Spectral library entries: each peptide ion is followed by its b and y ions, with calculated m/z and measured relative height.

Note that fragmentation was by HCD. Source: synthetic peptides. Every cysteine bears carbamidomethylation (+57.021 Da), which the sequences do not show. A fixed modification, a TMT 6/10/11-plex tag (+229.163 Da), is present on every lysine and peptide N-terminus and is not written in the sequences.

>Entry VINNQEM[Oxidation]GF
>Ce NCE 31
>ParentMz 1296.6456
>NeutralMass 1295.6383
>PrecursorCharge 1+
223.108 = 10 = y2,
329.239 = 550 = b1,
370.143 = 40 = y3,
442.323 = 490 = b2,
499.186 = 20 = y4,
556.366 = 430 = b3,
627.244 = 20 = y5,
670.409 = 430 = b4,
798.467 = 600 = b5,
927.510 = 1000 = b6,
968.414 = 30 = y8,
1074.545 = 130 = b7,
1131.567 = 70 = b8
//

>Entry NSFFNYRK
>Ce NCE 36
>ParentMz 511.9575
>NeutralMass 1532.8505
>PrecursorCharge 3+
266.692 = 50 = y2^2,
344.213 = 220 = b1,
348.224 = 110 = y3^2,
376.276 = 930 = y1,
405.245 = 50 = y4^2,
431.245 = 620 = b2,
478.779 = 70 = y5^2,
532.377 = 20 = y2,
552.314 = 100 = y6^2,
578.314 = 1000 = b3,
579.798 = 150 = b7^2,
595.830 = 280 = y7^2,
725.382 = 390 = b4,
809.483 = 30 = y4,
839.425 = 400 = b5,
956.552 = 30 = y5,
1002.488 = 90 = b6,
1103.620 = 20 = y6,
1190.652 = 40 = y7
//

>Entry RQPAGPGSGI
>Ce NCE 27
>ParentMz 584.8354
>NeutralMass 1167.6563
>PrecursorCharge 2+
189.123 = 150 = y2,
276.155 = 100 = y3,
370.224 = 230 = b5^2,
386.271 = 250 = b1,
418.751 = 110 = b6^2,
430.230 = 580 = y5,
447.261 = 210 = b7^2,
487.251 = 550 = y6,
490.777 = 1000 = b8^2,
514.330 = 480 = b2,
519.288 = 750 = b9^2,
655.341 = 560 = y8,
682.420 = 310 = b4,
739.441 = 240 = b5,
783.400 = 110 = y9
//

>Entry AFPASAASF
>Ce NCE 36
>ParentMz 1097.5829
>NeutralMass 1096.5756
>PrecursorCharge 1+
166.086 = 10 = y1,
253.118 = 30 = y2,
301.207 = 1000 = b1,
448.276 = 850 = b2,
545.328 = 90 = b3,
616.366 = 220 = b4,
650.314 = 40 = y7,
703.398 = 310 = b5,
774.435 = 180 = b6,
797.383 = 10 = y8,
845.472 = 100 = b7,
932.504 = 30 = b8
//

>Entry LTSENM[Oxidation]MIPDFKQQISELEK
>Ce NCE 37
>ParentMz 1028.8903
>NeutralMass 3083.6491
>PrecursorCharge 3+
343.254 = 634 = b1,
376.276 = 841 = y1,
444.302 = 366 = b2,
505.318 = 329 = y2,
531.334 = 207 = b3,
618.402 = 354 = y3,
660.377 = 390 = b4,
747.445 = 183 = y4,
774.419 = 415 = b5,
780.972 = 134 = y9^2,
834.477 = 622 = y5,
854.506 = 1000 = y10^2,
921.455 = 146 = b6,
941.496 = 37 = b12^2,
947.561 = 256 = y6,
960.546 = 902 = y12^2,
1017.088 = 134 = y13^2,
1052.495 = 146 = b7,
1069.555 = 49 = b14^2,
1075.620 = 183 = y7,
1082.608 = 49 = y14^2,
1165.579 = 122 = b8,
1203.678 = 134 = y8,
1377.659 = 37 = b10,
1920.084 = 37 = y12
//

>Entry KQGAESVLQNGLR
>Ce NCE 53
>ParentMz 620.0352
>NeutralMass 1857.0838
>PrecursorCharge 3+
175.119 = 1000 = y1,
288.203 = 60 = y2,
294.218 = 160 = b1^2,
345.224 = 190 = y3,
358.247 = 200 = b2^2,
386.758 = 360 = b3^2,
422.276 = 330 = b4^2,
459.267 = 120 = y4,
486.798 = 970 = b5^2,
530.314 = 740 = b6^2,
579.848 = 100 = b7^2,
587.326 = 50 = y5,
587.428 = 120 = b1,
700.410 = 110 = y6,
772.508 = 40 = b3,
799.478 = 30 = y7,
843.545 = 40 = b4,
886.510 = 80 = y8,
972.588 = 90 = b5,
1143.612 = 50 = y11
//

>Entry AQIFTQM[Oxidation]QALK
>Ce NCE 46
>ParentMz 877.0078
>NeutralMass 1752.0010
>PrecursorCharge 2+
301.207 = 650 = b1,
376.276 = 280 = y1,
429.266 = 1000 = b2,
489.360 = 130 = y2,
542.350 = 360 = b3,
560.397 = 90 = y3,
688.456 = 40 = y4,
689.418 = 190 = b4,
790.466 = 90 = b5,
918.525 = 40 = b6
//

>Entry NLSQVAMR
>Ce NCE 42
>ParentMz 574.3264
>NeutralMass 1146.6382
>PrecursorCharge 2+
175.119 = 1000 = y1,
306.159 = 60 = y2,
344.213 = 470 = b1,
457.297 = 270 = b2,
476.265 = 60 = y4,
544.329 = 360 = b3,
604.324 = 60 = y5,
672.388 = 700 = b4,
691.356 = 130 = y6,
771.456 = 370 = b5,
804.440 = 110 = y7,
842.493 = 170 = b6
//

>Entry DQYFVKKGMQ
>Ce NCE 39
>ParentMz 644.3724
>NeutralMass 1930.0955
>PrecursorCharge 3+
147.076 = 290 = y1,
345.197 = 1000 = b1,
473.256 = 390 = b2,
525.331 = 90 = y5^2,
574.865 = 60 = y6^2,
620.361 = 110 = b6^2,
636.319 = 320 = b3,
648.399 = 70 = y7^2,
692.396 = 240 = y4,
729.931 = 80 = y8^2,
783.387 = 320 = b4,
793.960 = 100 = y9^2,
882.456 = 180 = b5,
1049.654 = 60 = y5,
1148.723 = 30 = y6,
1295.791 = 20 = y7
//

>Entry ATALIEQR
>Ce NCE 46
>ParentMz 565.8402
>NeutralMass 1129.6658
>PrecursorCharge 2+
175.119 = 1000 = y1,
301.207 = 170 = b1,
303.178 = 310 = y2,
402.255 = 290 = b2,
432.220 = 30 = y3,
473.292 = 770 = b3,
545.304 = 40 = y4,
586.376 = 530 = b4,
658.388 = 70 = y5,
699.460 = 90 = b5,
729.425 = 50 = y6,
830.473 = 40 = y7
//

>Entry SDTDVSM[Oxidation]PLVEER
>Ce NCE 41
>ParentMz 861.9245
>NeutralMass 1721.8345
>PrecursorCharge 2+
175.119 = 570 = y1,
304.162 = 440 = y2,
317.202 = 110 = b1,
432.229 = 410 = b2,
433.204 = 60 = y3,
532.273 = 60 = y4,
533.277 = 90 = b3,
645.357 = 20 = y5,
648.304 = 1000 = b4,
742.409 = 240 = y6,
747.372 = 240 = b5,
834.404 = 290 = b6,
889.445 = 20 = y7,
981.440 = 40 = b7
//

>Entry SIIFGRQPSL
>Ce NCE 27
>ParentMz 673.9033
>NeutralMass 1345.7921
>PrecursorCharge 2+
219.134 = 80 = y2,
316.187 = 810 = y3,
317.202 = 470 = b1,
430.286 = 590 = b2,
444.245 = 230 = y4,
452.284 = 810 = b6^2,
516.314 = 1000 = b7^2,
543.370 = 690 = b3,
600.346 = 100 = y5,
608.356 = 490 = b9^2,
657.368 = 270 = y6,
690.439 = 400 = b4,
804.436 = 440 = y7,
903.561 = 160 = b6,
917.520 = 430 = y8,
1030.604 = 270 = y9,
1031.620 = 260 = b7
//

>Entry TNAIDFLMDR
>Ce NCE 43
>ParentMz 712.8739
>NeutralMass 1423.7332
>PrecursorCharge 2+
175.119 = 1000 = y1,
290.146 = 80 = y2,
331.218 = 150 = b1,
421.186 = 70 = y3,
445.261 = 240 = b2,
516.298 = 400 = b3,
534.270 = 60 = y4,
629.382 = 100 = b4,
681.339 = 570 = y5,
744.409 = 700 = b5,
796.366 = 50 = y6,
891.477 = 160 = b6,
909.450 = 30 = y7,
980.487 = 30 = y8,
1004.561 = 40 = b7,
1094.530 = 30 = y9
//